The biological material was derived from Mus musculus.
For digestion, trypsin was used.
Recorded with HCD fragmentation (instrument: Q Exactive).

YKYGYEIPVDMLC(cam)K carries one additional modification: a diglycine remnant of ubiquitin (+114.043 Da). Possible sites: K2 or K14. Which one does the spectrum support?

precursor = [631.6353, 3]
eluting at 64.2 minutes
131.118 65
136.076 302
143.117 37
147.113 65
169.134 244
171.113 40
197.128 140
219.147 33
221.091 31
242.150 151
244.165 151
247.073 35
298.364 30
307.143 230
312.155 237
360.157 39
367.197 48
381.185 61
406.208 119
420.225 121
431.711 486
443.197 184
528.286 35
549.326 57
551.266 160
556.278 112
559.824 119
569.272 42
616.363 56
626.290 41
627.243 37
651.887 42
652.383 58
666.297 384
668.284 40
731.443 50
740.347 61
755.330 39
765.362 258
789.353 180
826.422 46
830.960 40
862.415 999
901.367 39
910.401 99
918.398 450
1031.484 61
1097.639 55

The evidence from y7^2 at 431.711, y7 at 862.415 and b6 at 918.398 fits K2 and not K14. The modification is assigned to K2: YK(gg)YGYEIPVDMLC(cam)K.

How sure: very high
Annotated peaks: 136.076 (imm Y) | 147.113 (y1) | 169.134 (internal-PV-CO) | 197.128 (internal-PV) | 221.091 (internal-YG) | 247.073 (internal-DM) | 307.143 (y2) | 312.155 (internal-PVD) | 360.157 (internal-DML) | 406.208 (b2) | 420.225 (y3) | 431.711 (y7^2) | 443.197 (internal-PVDM) | 551.266 (y4) | 556.278 (internal-PVDML) | 569.272 (b3) | 626.290 (b4) | 666.297 (y5) | 765.362 (y6) | 789.353 (b5) | 862.415 (y7) | 901.367 (b6-NH3) | 918.398 (b6) | 1031.484 (b7)